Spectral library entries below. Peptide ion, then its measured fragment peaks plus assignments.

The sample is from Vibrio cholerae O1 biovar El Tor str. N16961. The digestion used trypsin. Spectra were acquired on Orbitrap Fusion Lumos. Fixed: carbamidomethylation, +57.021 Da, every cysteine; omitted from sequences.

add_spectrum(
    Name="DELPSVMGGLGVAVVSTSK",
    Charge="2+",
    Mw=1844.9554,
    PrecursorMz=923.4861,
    productMz=[245.077, 1074.619, 1205.656, 266.150, 847.490, 422.225, 284.162, 217.082, 521.294, 691.397, 358.161, 243.134, 185.092, 167.082, 1489.814, 1488.814, 215.139, 1017.595, 614.362, 744.909, 930.528, 620.360, 234.145, 1391.770, 129.102, 147.113, 136.076, 157.097, 1304.718, 752.877, 960.576, 415.202, 929.532, 685.368, 1440.736, 335.194, 218.150, 511.226, 249.160, 256.167, 227.102, 623.306, 285.161, 327.203, 586.300, 642.328, 554.329, 225.123, 790.468, 784.433, 199.108, 120.081, 510.221, 178.359, 387.205, 228.134, 798.418, 175.119, 720.875, 512.221, 869.454, 968.524, 524.237, 339.204],
    rel=[999, 852, 835, 486, 483, 478, 472, 390, 373, 369, 292, 290, 287, 273, 272, 270, 265, 228, 216, 200, 192, 162, 159, 156, 154, 151, 135, 133, 126, 124, 122, 120, 118, 117, 112, 107, 105, 104, 103, 94, 93, 88, 87, 86, 85, 85, 79, 79, 78, 76, 76, 75, 75, 73, 73, 71, 71, 70, 68, 68, 67, 66, 62, 61],
    ann=["b2", "y12", "y13", "int PSV-H2O", "y9", "y4", "int PSV", "a2", "y5", "y7", "b3", "int EL", "int PS", "int PS-H2O", "y16 M+1", "y16", "int EL-CO", "y11", "", "y16 2+", "", "y6", "y2", "y15", "y1-H2O", "y1", "", "int GV", "y14", "", "y10", "int PSVM", "", "", "", "y3", "", "", "", "", "", "b6-H2O", "", "int GLGV", "", "", "", "int EL-H2O", "y8", "", "", "", "", "", "", "int GGL", "", "", "", "", "", "", "b5-H2O", ""]
)
Confidence in the match: 99%

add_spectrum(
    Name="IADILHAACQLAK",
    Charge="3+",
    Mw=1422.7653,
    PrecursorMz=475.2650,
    productMz=[120.081, 761.397, 655.848, 173.129, 449.732, 898.457, 129.103, 147.113, 110.072, 522.304, 215.139, 157.134, 690.363, 548.323, 175.119, 136.076, 806.487, 300.157, 821.467, 201.123, 620.330, 659.419, 130.086, 707.353, 243.134, 185.129, 218.150, 506.273, 115.087, 550.301, 588.382, 706.387, 488.308, 375.225, 587.381, 409.220, 341.220, 658.418, 199.180, 229.118, 980.458, 875.403, 619.315, 836.410, 229.155, 261.159, 734.441, 835.461, 1011.535, 1093.550, 219.113, 446.267, 251.149, 613.329, 143.081, 101.071, 262.140, 692.373, 191.117, 258.145, 276.155, 909.425, 246.181, 612.331],
    rel=[999, 957, 915, 850, 844, 825, 824, 584, 578, 544, 521, 513, 485, 443, 425, 424, 421, 417, 411, 410, 396, 384, 342, 332, 331, 295, 294, 280, 270, 256, 251, 241, 240, 233, 230, 213, 210, 210, 202, 183, 183, 180, 179, 162, 161, 160, 159, 159, 158, 157, 157, 154, 154, 151, 150, 142, 141, 138, 130, 127, 126, 124, 123, 122],
    ann=["", "y7", "y12 2+", "", "y8 2+", "y8", "y1-H2O", "y1", "Imm-H", "", "", "a2", "y6", "", "", "", "", "b3", "", "y2-NH3", "y11 2+", "", "y1-NH3", "", "", "b2", "y2", "y9 2+", "int AA-CO", "", "", "", "", "", "", "", "", "", "", "int DI", "", "", "", "", "", "", "", "", "y9", "b10", "", "", "int LH", "", "int AA", "Imm-Q", "", "", "", "", "", "", "", ""]
)
Confidence in the match: 90%

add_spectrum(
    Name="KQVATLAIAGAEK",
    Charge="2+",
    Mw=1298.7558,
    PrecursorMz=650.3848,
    productMz=[1043.612, 129.103, 944.542, 249.099, 873.505, 240.134, 1171.666, 475.251, 147.113, 404.215, 239.151, 659.377, 356.230, 772.457, 1154.650, 641.882, 234.145, 588.334, 348.166, 577.334, 257.160, 641.396, 222.125, 952.439, 110.072, 258.144, 221.105, 130.087, 276.155, 136.076, 888.435, 175.119, 618.291, 434.229, 712.443, 829.419, 477.212, 200.139, 101.071, 624.242, 338.219, 183.149, 228.134, 120.081, 1025.595, 633.357, 339.203, 359.029, 987.501, 357.216, 320.171, 660.370, 101.107, 1153.645, 427.265, 347.191, 759.388, 209.139, 1024.619, 874.347, 1051.486, 456.282, 823.386, 676.348],
    rel=[999, 993, 770, 583, 436, 418, 378, 362, 297, 275, 275, 240, 220, 218, 207, 203, 198, 193, 180, 172, 164, 146, 141, 139, 139, 136, 133, 126, 125, 122, 121, 119, 118, 115, 111, 109, 106, 103, 103, 103, 100, 100, 98, 88, 87, 85, 83, 82, 82, 79, 78, 78, 78, 77, 77, 77, 76, 75, 72, 72, 71, 70, 69, 69],
    ann=["y11", "y1-H2O", "y10", "", "y9", "b2-NH3", "y12", "y5", "y1", "y4", "b2-H2O", "y7", "b3", "y8", "y12-NH3", "precursor-NH3 2+", "", "y6", "", "b12 2+", "b2", "b6", "", "", "", "y2-H2O", "", "y1-NH3", "y2", "", "", "", "", "", "b7", "", "", "int QV-CO", "Imm-Q", "", "b3-H2O", "", "int QV", "", "y11-H2O", "", "b3-NH3", "", "", "int ATLA", "", "", "a1", "b12", "b4", "y3", "", "", "b11", "", "", "", "", ""]
)
Confidence in the match: 99%

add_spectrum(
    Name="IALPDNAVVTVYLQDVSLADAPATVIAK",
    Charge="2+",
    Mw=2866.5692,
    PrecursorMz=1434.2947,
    productMz=[699.441, 398.167, 497.235, 770.478, 596.303, 679.342, 1156.654, 327.130, 956.541, 681.350, 1775.960, 778.412, 885.506, 331.233, 469.242, 480.210, 579.279, 582.286, 1612.901, 780.424, 695.370, 511.249, 1256.724, 794.443, 678.344, 1255.729, 610.320, 369.214, 1774.981, 1370.753, 664.329, 777.414, 565.262, 697.352, 607.307, 1499.808, 1069.626, 531.351, 893.509, 482.297, 976.538, 1611.908, 580.274, 185.129, 1976.082, 796.428, 553.339, 430.306, 709.389, 1498.826, 218.150, 593.292, 1481.778, 763.397, 452.214, 959.498, 1257.697, 252.134, 213.088, 481.207, 537.266, 270.145, 962.530, 1070.614],
    rel=[999, 761, 740, 698, 453, 386, 371, 369, 361, 312, 307, 265, 252, 249, 239, 236, 231, 224, 223, 222, 216, 204, 202, 200, 199, 194, 188, 185, 183, 181, 179, 153, 152, 152, 149, 148, 148, 147, 136, 136, 133, 129, 128, 126, 119, 111, 111, 111, 107, 107, 107, 99, 99, 99, 97, 97, 97, 97, 96, 92, 87, 82, 82, 81],
    ann=["y7", "int PDNA", "int PDNAV", "y8", "int PDNAVV", "", "y12", "int PDN", "y10", "", "", "", "y9", "y3", "", "", "", "", "y16 M+1", "", "b7", "", "y13 M+1", "b8", "b7-NH3", "y13", "", "int PATV", "", "y14", "", "b8-NH3", "", "", "b6-NH3", "", "y11", "y5", "b9", "int PATVI", "b10-H2O", "y16", "", "b2", "", "", "int PATVIA", "y4", "", "y15", "y2", "", "y15-NH3", "", "", "", "", "int PAT-H2O", "int PD", "", "", "int PAT", "", ""]
)
Confidence in the match: 99%

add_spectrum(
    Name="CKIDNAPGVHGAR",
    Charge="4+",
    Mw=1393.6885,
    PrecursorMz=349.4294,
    productMz=[229.001, 440.238, 129.103, 596.327, 347.193, 303.177, 220.621, 155.081, 110.071, 136.076, 175.119, 149.023, 230.001, 539.301, 402.217, 256.020, 298.668, 373.211, 289.134, 339.669, 246.696, 159.653, 147.113, 141.278, 173.960, 118.141, 123.056],
    rel=[999, 883, 741, 723, 684, 653, 483, 448, 446, 352, 336, 284, 250, 240, 197, 196, 184, 179, 179, 174, 168, 158, 145, 136, 131, 129, 115],
    ann=["", "y4", "", "y6", "y7 2+", "y3", "y4 2+", "int PG", "Imm-H", "", "y1", "", "", "y5", "b3", "", "y6 2+", "", "b2", "", "", "", "", "", "", "", ""]
)
Confidence in the match: 99%